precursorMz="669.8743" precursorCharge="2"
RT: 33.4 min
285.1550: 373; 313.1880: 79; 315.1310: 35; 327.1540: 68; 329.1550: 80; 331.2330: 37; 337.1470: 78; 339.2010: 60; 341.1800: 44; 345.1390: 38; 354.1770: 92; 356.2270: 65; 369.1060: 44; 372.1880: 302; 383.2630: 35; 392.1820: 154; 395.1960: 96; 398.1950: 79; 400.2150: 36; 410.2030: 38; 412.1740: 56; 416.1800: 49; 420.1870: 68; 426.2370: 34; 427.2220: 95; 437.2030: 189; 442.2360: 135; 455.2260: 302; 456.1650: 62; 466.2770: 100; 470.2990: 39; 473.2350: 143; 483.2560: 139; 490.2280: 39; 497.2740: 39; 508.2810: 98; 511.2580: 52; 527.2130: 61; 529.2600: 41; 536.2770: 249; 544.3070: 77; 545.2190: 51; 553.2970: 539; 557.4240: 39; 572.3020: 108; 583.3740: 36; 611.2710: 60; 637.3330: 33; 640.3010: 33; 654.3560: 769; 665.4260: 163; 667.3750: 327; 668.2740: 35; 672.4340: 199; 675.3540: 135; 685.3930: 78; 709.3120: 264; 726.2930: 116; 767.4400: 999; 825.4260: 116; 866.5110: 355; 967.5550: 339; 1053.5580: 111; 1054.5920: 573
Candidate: ANVSTVLTSKYR [very high, 99%]
Formula: C58H99N17O19
Precursor error: +2.8 ppm
Backbone bonds with an ion: 6 of 11
Order not fixed by the main ion series: A1-V3, T8-S9, K10-R12
Labelled peaks: b3 (285.1550); b4-H2O (354.1770); b4 (372.1880); b5-H2O (455.2260); y3 (466.2770); b5 (473.2350); y4-NH3 (536.2770); a6 (544.3070); b6 (572.3020); y5-NH3 (637.3330); y5 (654.3560); b7-H2O (667.3750); b7 (685.3930); y6 (767.4400); y7 (866.5110); y8 (967.5550); y9 (1054.5920)

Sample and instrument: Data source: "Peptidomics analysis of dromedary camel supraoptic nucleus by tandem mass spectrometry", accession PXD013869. Taxonomy: Camelus dromedarius. Seasonal peptidomics of the dromedary camel supraoptic nucleus, part of a study linking hypothalamo-neurohypophyseal system adaptation to summer dehydration. Tissue extracts from summer (n=3) and winter (n=4) animals were pooled by season, fractionated by HPLC, and peptide-containing fractions were characterized by LC-MS/MS for qualitative comparison. The sample: run type: fraction series; material: supraoptic nucleus; setting: winter; extract: aqueous 2,5-dihydroxybenzoic acid extract, C18 HPLC fraction. Which protease was used? None; the peptides were measured undigested. Tandem mass spectra were obtained on impact HD.